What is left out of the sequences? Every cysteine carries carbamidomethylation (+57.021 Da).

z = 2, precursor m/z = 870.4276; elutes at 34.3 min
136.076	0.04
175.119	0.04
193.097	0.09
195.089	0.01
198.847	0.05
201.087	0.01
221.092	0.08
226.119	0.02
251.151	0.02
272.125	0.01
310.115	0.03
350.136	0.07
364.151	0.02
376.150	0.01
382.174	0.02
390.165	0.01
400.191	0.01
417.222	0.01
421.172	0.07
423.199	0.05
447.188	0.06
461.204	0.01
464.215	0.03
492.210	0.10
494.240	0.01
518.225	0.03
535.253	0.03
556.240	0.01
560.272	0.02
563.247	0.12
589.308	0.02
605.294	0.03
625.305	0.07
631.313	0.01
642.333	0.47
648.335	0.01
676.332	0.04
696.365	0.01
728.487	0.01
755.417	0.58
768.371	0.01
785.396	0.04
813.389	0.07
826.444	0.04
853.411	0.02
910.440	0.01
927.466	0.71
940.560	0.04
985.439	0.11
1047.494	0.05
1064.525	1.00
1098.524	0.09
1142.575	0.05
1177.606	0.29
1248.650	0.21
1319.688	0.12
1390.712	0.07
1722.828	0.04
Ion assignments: 175.119 [y1]; 417.222 [y3]; 642.333 [y5]; 755.417 [y6]; 927.466 [y8]; 1064.525 [y9]; 1177.606 [y10]; 589.308 [y10++]; 1248.650 [y11]; 1319.688 [y12]; 1390.712 [y13]; 221.092 [b2]; 350.136 [b3]; 421.172 [b4]; 492.210 [b5]; 563.247 [b6]; 676.332 [b7]; 813.389 [b8]; 985.439 [b10]; 1098.524 [b11]; 400.191 [y3-NH3]; 625.305 [y5-NH3]; 853.411 [y7-NH3]; 910.440 [y8-NH3]; 1047.494 [y9-NH3]; 193.097 [a2]; 464.215 [a5]; 535.253 [a6]; 648.335 [a7]; 785.396 [a8]; 195.089 [int HG]; 201.087 [int EA]; 226.119 [int PQ]; 251.151 [int LH]; 272.125 [int EAA]; 310.115 [int HGD]; 364.151 [int YEA]; 423.199 [int LHGD]; 136.076 [imm(Y)]
Candidate peptides:
1) GYEAAALHGDIPQNQR, probability 99%
Formula: C74H114N24O25 | Error: +1.1 ppm | Backbone bonds with an ion: 11 of 15 | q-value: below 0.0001 | Observed mass: 1738.841 Da | Order taken from the database: G1-Y2, G9-D10, P12-Q13, N14-Q15

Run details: Experimental condition: organism: Treponema phagedenis; material: cell pellet. The proteins underwent trypsin digestion. Analysis was carried out on Q Exactive.